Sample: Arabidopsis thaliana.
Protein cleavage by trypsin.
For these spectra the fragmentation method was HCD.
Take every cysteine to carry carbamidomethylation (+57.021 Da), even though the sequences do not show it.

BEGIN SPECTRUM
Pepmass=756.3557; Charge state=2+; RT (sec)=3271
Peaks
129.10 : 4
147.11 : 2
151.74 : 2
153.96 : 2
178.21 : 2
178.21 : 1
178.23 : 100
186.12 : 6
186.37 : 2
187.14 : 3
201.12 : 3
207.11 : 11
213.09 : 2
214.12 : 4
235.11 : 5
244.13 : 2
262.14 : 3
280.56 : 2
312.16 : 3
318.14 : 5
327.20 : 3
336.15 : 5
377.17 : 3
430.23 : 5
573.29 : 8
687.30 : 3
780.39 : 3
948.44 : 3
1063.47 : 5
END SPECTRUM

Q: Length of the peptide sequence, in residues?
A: 13 residues in total.

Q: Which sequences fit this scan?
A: SFTIDCSKPVDDK
Certainty: secure
Alternative assignments: none

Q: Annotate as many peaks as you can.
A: 147.11 is y1; 262.14 is y2; 377.17 is y3; 573.29 is y5; 948.44 is y8; 1063.47 is y9; 235.11 is b2; 336.15 is b3; 129.10 is y1-H2O; 244.13 is y2-H2O; 318.14 is b3-H2O; 207.11 is a2; 312.16 is internal PVD

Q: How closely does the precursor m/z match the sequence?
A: We calculate m/z 756.3560, so the error is -0.3 ppm.

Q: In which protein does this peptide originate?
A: Large ribosomal subunit protein eL22z (RPL22B, Q9M9W1), residues 17 to 29; number of other genes with the same peptide: 2.

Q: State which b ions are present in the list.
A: b2 and b3.